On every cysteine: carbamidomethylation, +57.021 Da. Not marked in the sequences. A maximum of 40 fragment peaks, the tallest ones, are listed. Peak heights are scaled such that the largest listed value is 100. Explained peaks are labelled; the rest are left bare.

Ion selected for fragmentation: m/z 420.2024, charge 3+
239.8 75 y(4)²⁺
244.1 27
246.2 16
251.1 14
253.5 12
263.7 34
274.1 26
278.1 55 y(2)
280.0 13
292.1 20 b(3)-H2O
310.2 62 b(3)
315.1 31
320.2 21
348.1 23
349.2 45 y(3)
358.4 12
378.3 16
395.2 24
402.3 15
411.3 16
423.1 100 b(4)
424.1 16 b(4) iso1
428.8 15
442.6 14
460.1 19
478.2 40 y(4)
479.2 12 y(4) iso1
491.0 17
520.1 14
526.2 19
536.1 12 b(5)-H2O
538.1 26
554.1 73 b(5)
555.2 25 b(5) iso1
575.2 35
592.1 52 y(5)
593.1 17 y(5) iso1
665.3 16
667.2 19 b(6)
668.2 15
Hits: {"GDHLMINEAMK": "99%"}
Mods: none | Chemical formula: C52H87N15O17S2 | Calculated monoisotopic mass: 1257.5846 Da | Precursor error: +0.6 ppm | Cleavages seen: 7 of 10 | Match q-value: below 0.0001 | Protein: Pyruvate carboxylase (pyc, Q9KWU4)

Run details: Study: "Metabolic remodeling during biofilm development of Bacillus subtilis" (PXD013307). The sample was obtained from Bacillus subtilis subsp. subtilis NCIB 3610 = ATCC 6051 = DSM 10. Recorded for this sample: strain: NCIB 3610; material: pellicle biofilm cells; time: 28 h. Proteins were proteolysed with trypsin. Method used for fragmentation: HCD. Fragment tolerance: 0.5 m/z.